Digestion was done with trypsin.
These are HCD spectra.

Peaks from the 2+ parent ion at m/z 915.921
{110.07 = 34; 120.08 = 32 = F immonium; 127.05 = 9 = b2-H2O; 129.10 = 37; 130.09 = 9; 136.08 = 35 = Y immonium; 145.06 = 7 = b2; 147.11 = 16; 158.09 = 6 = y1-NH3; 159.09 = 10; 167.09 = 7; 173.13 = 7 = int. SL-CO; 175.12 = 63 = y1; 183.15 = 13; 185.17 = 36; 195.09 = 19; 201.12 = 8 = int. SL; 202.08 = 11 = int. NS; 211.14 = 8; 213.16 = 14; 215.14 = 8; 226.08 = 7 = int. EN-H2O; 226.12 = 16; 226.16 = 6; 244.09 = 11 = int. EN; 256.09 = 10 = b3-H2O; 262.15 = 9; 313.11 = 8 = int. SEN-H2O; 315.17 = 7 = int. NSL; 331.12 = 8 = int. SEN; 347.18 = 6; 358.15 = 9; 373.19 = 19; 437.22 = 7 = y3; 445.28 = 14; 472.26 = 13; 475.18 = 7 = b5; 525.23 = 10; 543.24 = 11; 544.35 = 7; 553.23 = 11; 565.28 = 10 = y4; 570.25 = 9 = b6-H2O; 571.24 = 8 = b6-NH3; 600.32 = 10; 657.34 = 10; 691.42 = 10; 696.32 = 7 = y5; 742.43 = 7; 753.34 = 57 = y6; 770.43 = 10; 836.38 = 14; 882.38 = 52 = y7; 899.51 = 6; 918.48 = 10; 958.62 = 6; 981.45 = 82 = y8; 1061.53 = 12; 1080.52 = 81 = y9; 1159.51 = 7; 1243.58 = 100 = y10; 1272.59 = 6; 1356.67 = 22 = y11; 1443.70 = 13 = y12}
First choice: GSENSLYVVEGMQFDR
ID confidence: 99%
Chemical formula: C78H119N21O28S
Calculated monoisotopic mass: 1829.8254 Da
Observed mass: 1829.827 Da
Residues the ladder does not order: G1-S2, E3-N4, F14-D15